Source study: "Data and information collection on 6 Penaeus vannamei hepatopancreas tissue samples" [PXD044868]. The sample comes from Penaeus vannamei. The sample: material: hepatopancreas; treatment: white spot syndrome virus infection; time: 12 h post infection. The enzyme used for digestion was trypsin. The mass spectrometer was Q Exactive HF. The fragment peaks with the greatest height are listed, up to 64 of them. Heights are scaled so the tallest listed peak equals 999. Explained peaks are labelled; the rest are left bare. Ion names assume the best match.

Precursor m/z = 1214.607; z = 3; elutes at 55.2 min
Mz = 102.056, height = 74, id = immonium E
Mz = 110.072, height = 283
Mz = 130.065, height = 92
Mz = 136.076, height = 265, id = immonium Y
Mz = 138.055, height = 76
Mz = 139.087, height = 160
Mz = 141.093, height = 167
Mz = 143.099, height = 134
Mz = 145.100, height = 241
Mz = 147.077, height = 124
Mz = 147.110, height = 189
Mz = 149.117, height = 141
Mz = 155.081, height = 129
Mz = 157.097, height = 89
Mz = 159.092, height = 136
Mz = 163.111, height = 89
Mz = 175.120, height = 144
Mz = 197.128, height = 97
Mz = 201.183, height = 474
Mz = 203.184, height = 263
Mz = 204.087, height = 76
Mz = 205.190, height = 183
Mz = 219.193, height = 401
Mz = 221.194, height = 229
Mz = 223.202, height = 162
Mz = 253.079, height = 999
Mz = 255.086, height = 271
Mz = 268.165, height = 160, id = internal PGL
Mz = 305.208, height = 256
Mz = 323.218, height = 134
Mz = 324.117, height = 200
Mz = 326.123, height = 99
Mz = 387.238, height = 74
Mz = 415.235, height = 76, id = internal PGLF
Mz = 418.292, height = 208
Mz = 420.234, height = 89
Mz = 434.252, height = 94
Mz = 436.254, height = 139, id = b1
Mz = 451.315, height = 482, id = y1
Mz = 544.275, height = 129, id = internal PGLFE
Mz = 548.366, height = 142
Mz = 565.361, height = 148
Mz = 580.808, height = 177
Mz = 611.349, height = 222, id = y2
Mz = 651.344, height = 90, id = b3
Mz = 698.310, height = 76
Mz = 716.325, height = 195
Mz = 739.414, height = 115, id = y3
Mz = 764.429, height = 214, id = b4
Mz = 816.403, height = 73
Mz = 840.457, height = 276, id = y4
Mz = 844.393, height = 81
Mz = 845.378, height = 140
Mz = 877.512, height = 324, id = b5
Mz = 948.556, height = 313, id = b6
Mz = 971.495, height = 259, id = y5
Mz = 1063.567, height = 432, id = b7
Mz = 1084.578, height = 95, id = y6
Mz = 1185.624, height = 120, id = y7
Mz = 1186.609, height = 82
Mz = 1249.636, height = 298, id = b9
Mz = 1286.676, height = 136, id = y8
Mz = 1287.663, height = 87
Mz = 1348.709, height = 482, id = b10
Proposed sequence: (itraq8)-MNTLLAN(deam)GEVPGLFEGDEYTTLMTQC(cam)K(itraq8), 99%
Modifications: an iTRAQ 8-plex tag on the N-terminus, deamidation on N7, carbamidomethylation on C26 and an iTRAQ 8-plex tag on K27 | Formula: C144[13C]14H253N37[15N]2O52S3 | Explained intensity: 38% | Bonds covered: 16 of 26 | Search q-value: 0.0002 | Source protein: Dynein heavy chain, cytoplasmic (C7M84_025389, A0A3R7PSP3) | Precursor neutral mass: 3640.799 Da | Residues whose order the peaks leave open: N2-T3, G8-E9, P11-Y19